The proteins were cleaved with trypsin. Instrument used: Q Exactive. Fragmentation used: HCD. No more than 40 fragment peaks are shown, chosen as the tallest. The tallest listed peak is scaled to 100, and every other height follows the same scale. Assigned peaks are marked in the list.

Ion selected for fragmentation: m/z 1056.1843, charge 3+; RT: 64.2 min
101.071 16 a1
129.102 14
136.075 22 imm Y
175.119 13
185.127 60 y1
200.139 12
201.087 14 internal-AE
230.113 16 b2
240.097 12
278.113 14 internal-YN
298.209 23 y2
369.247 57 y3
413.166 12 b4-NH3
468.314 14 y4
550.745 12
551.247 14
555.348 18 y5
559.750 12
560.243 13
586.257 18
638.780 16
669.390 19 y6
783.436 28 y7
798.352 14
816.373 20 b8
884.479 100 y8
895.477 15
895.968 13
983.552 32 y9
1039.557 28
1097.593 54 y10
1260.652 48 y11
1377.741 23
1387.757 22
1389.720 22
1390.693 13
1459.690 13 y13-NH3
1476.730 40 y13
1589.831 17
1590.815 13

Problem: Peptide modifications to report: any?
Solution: Yes, the peptide carries a heavy SILAC label on R30.

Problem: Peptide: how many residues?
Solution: It has 30 residues.

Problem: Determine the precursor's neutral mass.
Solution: Neutral mass: 3165.531 Da; formula: (m/z − 1.00728) × 3.

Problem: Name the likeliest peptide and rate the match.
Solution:
1. QTAEESGITNSASSTLLSEYNVTNNSVALR[Label:13C(6)15N(4)] - 0.99

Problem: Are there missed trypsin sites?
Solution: No missed sites.

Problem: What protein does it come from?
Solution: Cell division cycle 5-like protein (CDC5L, Q99459), residues 322 to 351.

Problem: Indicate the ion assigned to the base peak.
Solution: m/z 884.479 is identified as y8, representing the last 8 residues (TNNSVALR), charge 1+.